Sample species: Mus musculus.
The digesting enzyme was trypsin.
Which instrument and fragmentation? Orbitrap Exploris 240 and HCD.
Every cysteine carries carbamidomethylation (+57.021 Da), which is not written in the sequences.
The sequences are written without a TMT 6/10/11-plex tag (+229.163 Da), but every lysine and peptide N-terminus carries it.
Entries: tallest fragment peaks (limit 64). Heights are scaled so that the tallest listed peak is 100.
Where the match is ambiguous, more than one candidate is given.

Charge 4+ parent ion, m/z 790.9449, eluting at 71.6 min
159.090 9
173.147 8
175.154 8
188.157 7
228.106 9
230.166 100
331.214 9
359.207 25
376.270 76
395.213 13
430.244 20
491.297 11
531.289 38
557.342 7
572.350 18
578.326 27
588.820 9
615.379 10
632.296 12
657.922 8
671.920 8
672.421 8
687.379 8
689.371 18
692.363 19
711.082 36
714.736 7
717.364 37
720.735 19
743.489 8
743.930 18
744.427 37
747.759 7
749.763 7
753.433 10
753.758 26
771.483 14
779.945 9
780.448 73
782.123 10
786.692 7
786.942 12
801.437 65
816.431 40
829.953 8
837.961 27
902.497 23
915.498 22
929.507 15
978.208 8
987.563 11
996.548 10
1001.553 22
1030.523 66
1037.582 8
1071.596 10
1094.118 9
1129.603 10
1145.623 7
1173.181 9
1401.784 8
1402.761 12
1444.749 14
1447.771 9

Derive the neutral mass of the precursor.
Computed: 3159.750 Da. Method: (m/z − 1.00728) × 4.

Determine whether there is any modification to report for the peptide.
Yes, modified as follows: deamidation on N10.

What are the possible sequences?
EATWVVDVKN(+0.98)GKGSVLPNSDK, probability 0.99

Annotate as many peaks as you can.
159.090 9 imm(W)
173.147 8 ?
175.154 8 ?
188.157 7 ?
228.106 9 ?
230.166 100 cleaved tag
331.214 9 a1+
359.207 25 b1+
376.270 76 y1+
395.213 13 y5++
430.244 20 b2+
491.297 11 y2+
531.289 38 b3+
557.342 7 ?
572.350 18 internal DVK
578.326 27 y3+
588.820 9 ?
615.379 10 ?
632.296 12 ?
657.922 8 ?
671.920 8 ?
672.421 8 ?
687.379 8 internal DVKN(+0.98)
689.371 18 a4+
692.363 19 y4+
711.082 36 y14+++
714.736 7 ?
717.364 37 b4+
720.735 19 b14+++
743.489 8 ?
743.930 18 b9++
744.427 37 ?
747.759 7 ?
749.763 7 ?
753.433 10 ?
753.758 26 b15+++
771.483 14 ?
779.945 9 ?
780.448 73 y11++
782.123 10 ?
786.692 7 p-NH3++++
786.942 12 p-NH3++++ isotope
801.437 65 b10++
816.431 40 b5+
829.953 8 b11++
837.961 27 y12++
902.497 23 y6+
915.498 22 b6+
929.507 15 ?
978.208 8 ?
987.563 11 ?
996.548 10 ?
1001.553 22 ?
1030.523 66 b7+
1037.582 8 ?
1071.596 10 b14-H2O++
1094.118 9 ?
1129.603 10 b8+
1145.623 7 y9+
1173.181 9 ?
1401.784 8 y20++
1402.761 12 ?
1444.749 14 ?
1447.771 9 ?